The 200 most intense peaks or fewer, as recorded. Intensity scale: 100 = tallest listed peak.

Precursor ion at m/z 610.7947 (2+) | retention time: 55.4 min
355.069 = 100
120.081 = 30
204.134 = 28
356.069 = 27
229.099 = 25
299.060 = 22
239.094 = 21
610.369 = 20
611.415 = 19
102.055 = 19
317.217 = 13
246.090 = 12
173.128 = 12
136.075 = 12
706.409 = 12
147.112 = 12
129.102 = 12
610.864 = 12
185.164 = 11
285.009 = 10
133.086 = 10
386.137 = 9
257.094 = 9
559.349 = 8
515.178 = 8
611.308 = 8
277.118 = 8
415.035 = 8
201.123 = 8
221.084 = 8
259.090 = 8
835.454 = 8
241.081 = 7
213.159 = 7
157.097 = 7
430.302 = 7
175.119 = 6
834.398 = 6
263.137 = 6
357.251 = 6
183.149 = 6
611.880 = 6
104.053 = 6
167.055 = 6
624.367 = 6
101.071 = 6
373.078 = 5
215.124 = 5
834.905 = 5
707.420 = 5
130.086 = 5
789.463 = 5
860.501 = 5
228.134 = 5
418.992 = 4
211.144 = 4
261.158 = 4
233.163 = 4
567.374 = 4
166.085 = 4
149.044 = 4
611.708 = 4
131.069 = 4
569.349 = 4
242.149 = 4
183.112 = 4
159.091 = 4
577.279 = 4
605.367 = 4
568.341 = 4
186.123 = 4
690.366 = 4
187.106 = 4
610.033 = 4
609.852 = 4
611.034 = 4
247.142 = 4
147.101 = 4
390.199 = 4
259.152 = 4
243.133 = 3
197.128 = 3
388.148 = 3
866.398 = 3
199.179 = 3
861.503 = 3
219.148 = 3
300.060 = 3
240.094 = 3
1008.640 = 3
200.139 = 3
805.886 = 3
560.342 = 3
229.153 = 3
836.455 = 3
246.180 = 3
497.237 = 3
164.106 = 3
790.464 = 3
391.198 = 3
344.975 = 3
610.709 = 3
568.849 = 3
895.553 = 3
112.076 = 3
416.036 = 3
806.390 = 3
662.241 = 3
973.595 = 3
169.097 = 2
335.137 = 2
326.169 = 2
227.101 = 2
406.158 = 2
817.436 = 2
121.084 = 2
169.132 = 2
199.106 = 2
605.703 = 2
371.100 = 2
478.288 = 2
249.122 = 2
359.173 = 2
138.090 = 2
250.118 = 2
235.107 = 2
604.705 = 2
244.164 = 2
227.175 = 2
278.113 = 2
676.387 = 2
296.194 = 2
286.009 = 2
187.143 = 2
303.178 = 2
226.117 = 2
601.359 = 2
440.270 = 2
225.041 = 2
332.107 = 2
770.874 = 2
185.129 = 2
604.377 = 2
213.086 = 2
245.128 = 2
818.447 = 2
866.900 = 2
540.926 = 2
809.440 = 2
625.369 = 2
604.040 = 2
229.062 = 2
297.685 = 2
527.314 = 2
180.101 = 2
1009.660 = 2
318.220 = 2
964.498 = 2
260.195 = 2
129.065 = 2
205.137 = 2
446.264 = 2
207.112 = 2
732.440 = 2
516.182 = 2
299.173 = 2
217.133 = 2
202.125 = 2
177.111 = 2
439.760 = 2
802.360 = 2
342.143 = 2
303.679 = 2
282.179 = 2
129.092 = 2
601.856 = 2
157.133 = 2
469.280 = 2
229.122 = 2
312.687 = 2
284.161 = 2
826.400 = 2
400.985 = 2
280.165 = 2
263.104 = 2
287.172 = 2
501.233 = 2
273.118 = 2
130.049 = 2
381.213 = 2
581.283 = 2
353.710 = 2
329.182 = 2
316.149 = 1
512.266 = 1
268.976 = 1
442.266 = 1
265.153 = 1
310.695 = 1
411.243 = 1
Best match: C(+39.99)LEEFELLGK 0.75; else something unlisted 0.25
Measured neutral mass: 1219.575 Da
Fragment ions: 102.055 immonium E, 120.081 immonium F, 121.084 immonium F M+1, 129.102 y1-H2O, 130.086 y1-NH3, 147.112 y1, 186.123 y2-H2O, 187.106 y2-NH3, 204.134 y2, 205.137 y2 M+1, 229.099 a2, 257.094 b2, 317.217 y3, 318.220 y3 M+1, 353.710 y6²⁺, 386.137 b3, 388.148 internal EEF-H2O, 390.199 internal FEL, 406.158 internal EEF, 430.302 y4, 515.178 b4, 516.182 b4 M+1, 559.349 y5, 662.241 b5, 706.409 y6, 817.436 y7-H2O, 835.454 y7, 836.455 y7 M+1, 964.498 y8

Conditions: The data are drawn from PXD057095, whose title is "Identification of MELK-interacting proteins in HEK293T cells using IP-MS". The sample analysed here came from Homo sapiens. Sample details: strain: HEK293T; material: cell lysate; extract: anti-FLAG immunoprecipitate, 3×FLAG peptide eluate; time: 48 h after transfection. For digestion, trypsin was used. How were the spectra acquired? On Q Exactive HF, using HCD.